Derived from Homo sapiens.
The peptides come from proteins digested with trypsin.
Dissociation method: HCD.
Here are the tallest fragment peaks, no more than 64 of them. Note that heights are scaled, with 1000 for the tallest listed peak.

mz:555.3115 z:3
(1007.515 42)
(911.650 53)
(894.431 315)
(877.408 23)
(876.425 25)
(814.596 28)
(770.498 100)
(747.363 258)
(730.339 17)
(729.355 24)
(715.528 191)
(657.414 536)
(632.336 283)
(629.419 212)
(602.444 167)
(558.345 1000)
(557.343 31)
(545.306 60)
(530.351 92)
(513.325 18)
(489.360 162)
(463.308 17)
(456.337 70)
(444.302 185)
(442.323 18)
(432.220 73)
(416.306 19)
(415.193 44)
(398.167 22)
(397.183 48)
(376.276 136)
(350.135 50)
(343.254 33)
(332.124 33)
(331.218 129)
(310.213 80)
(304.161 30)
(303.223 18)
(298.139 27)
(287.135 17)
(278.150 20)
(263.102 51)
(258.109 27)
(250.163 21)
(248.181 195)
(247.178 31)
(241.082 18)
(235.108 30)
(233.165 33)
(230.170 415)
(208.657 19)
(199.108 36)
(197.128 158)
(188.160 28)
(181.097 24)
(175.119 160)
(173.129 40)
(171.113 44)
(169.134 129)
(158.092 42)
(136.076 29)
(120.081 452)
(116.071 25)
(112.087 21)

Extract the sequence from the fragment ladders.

Neutral precursor mass: 1662.913 Da, from m/z 555.3115 at charge 3+.

y series, C-terminal end first, starting from the mass of water plus a proton (19.018):
y1 175.119: +156.101 = R
y2 304.161: +129.042 = E
y3 432.220: +128.059 = Q
y4 545.306: +113.086 = L/I
y5 632.336: +87.030 = S
y6 747.363: +115.027 = D
y7 894.431: +147.068 = F
y8 1007.515: +113.084 = L/I
From the last y ion to the whole peptide (MH+): 656.40 = a gap, not read here

b series, read from the N-terminus, beginning at a proton (1.007):
b1 331.218: +330.211 = T with the terminal +229.16
b2 444.302: +113.084 = L/I
b3 558.345: +114.043 = N
b4 657.414: +99.069 = V
b5 770.498: +113.084 = L/I

Peptide: [TMT6plex]-TLNVLFDSLQER | calculated mass: 1662.914 Da. Note that the steps do not separate L from I.

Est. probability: 0.99
Annotation:
m/z 112.087: imm(R-17)
m/z 120.081: imm(F)
m/z 158.092: y(1)-17
m/z 175.119: y(1)
m/z 230.170: tag ion
m/z 235.108: FD-28 internal
m/z 258.109: QE internal
m/z 263.102: FD internal
m/z 287.135: y(2)-17
m/z 303.223: a(1)
m/z 304.161: y(2)
m/z 331.218: b(1)
m/z 332.124: FDS-18 internal
m/z 350.135: FDS internal
m/z 415.193: y(3)-17
m/z 416.306: a(2)
m/z 432.220: y(3)
m/z 444.302: b(2)
m/z 530.351: a(3)
m/z 545.306: y(4)
m/z 558.345: b(3)
m/z 629.419: a(4)
m/z 632.336: y(5)
m/z 657.414: b(4)
m/z 729.355: y(6)-18
m/z 730.339: y(6)-17
m/z 747.363: y(6)
m/z 770.498: b(5)
m/z 876.425: y(7)-18
m/z 877.408: y(7)-17
m/z 894.431: y(7)
m/z 1007.515: y(8)